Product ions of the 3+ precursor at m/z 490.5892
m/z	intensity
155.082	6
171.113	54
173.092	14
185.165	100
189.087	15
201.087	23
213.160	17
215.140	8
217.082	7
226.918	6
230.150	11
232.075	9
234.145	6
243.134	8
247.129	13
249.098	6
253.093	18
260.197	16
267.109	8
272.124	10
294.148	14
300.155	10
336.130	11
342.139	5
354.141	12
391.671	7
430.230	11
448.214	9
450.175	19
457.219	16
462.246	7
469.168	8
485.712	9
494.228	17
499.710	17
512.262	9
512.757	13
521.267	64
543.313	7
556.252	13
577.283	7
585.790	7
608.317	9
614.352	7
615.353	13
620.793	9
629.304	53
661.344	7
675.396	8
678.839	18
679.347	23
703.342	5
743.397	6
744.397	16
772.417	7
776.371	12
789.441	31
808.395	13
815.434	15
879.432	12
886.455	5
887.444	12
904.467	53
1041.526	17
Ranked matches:
1) LVSEHDNC(cam)RVLK	99%
Modified residues: carbamidomethylation on C8
Formula: C61H104N20O20S
Calculated monoisotopic mass: 1468.7456 Da
Mass error: +0.1 ppm
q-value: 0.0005
Protein match: Myosin heavy chain V (MyoV, Q9U487)
Location: 952-963
Assignments:
185.165  a2
189.087  internal SE-28
213.160  b2
217.082  internal SE
249.098  internal EH-18
253.093  internal HD
260.197  y2
267.109  internal EH
336.130  internal SEH-18
354.141  internal SEH
469.168  internal SEHD
512.262  y8-18^2
512.757  y8-17^2
521.267  y8^2
556.252  b9^2
585.790  y9^2
620.793  y10-17^2
629.304  y10^2
675.396  y5
678.839  y11^2
772.417  y6-17
789.441  y6
886.455  y7-18
887.444  y7-17
904.467  y7
1041.526  y8

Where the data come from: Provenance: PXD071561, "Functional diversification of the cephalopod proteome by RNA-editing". The sample was sourced from Doryteuthis pealeii. The enzyme used for digestion was trypsin. How were the spectra acquired? On Orbitrap Exploris 480, using HCD.